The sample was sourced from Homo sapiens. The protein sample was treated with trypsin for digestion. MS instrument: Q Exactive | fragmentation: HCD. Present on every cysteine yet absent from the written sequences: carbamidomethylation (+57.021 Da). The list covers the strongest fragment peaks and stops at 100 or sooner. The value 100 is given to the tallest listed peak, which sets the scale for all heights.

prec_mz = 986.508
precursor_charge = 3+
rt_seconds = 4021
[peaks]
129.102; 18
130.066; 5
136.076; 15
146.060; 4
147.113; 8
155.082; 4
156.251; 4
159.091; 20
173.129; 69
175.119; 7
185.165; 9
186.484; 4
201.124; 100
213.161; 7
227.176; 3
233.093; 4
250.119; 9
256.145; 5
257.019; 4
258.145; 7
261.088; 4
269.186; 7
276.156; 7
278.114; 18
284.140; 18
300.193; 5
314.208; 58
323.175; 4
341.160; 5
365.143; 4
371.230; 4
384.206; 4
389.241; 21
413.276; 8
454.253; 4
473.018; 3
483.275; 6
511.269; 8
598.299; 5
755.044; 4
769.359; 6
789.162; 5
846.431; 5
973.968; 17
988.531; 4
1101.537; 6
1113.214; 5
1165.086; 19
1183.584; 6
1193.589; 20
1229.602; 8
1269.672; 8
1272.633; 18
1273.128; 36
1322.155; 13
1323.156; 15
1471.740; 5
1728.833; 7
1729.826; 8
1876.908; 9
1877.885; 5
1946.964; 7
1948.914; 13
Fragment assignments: y1-H2O = 129.102, y2-NH3^2 = 130.066, y1 = 147.113, int. GP = 155.082, imm(W) = 159.091, a2 = 173.129, int. IV-CO = 185.165, b2 = 201.124, int. IV = 213.161, int. II = 227.176, int. PW-CO = 256.145, y2-H2O = 258.145, y2 = 276.156, int. PW = 284.140, int. IVS = 300.193, b3 = 314.208, int. GPW = 341.160, y3-H2O = 371.230, y3 = 389.241, b4 = 413.276, y16^2 = 973.968, y19^2 = 1165.086, y20^2 = 1193.589, y10 = 1269.672, y22^2 = 1272.633, y22^2 isotope = 1273.128, y23^2 = 1322.155, y12 = 1471.740, y14 = 1728.833, y14 isotope = 1729.826, y16 = 1946.964
Candidates, best first:
1. SIIVSAGPWVAFEQSN[+0.9840]FRGEMFILEK at M+1 (fairly confident)
PTMs: deamidation on N16
Matched intensity: 72%
Cleavages seen: 12 of 25
Protein match: Beta-crystallin B1 (CRYBB1, P53674)
Position in protein: 93-118
Taxon: Homo sapiens
Observed mass: 2956.502 Da (M+1 peak)
Residues whose order the peaks leave open: S1-I2, S5-A6, P8-V10, A11-F12, E13-Q14, S15-N16, F17-I23